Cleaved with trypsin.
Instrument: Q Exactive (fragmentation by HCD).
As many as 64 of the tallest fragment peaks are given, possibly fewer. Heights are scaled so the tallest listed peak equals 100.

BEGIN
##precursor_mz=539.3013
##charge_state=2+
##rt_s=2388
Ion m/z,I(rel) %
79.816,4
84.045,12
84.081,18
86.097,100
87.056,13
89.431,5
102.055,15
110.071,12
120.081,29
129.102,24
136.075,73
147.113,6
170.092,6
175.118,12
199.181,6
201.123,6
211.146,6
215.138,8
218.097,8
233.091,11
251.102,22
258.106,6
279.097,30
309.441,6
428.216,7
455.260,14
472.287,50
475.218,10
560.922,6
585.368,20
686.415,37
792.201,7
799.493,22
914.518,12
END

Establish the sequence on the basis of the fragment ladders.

Since the precursor at m/z 539.3013 has charge 2+, its neutral mass is 1076.588 Da.

y series | from C-terminus | start H2O + H+ (19.018):
y1 175.118: +156.100 = R
y? 472.287: +297.169 = a gap, not read here
y? 585.368: +113.081 = L/I
y? 686.415: +101.047 = T
y? 799.493: +113.078 = L/I
y? 914.518: +115.025 = D
Mass difference, last y ion to MH+: 163.08 = Y

Together the steps give YDLTL{297.169}R, with each open stretch written as its mass. L is written for L/I.

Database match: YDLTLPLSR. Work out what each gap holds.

PLS weighs 297.169, for the gap of 297.169.
Its calculated mass is 1076.587 Da, and the precursor gives 1076.588.

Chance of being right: 99%
Fragment assignments: 175.118 y1 | 472.287 y4 | 585.368 y5 | 686.415 y6 | 799.493 y7 | 914.518 y8 | 279.097 b2 | 455.260 y4-17 | 475.218 b4-18 | 251.102 a2 | 201.123 internal LS | 215.138 internal LT | 86.097 immonium L/I | 136.075 immonium Y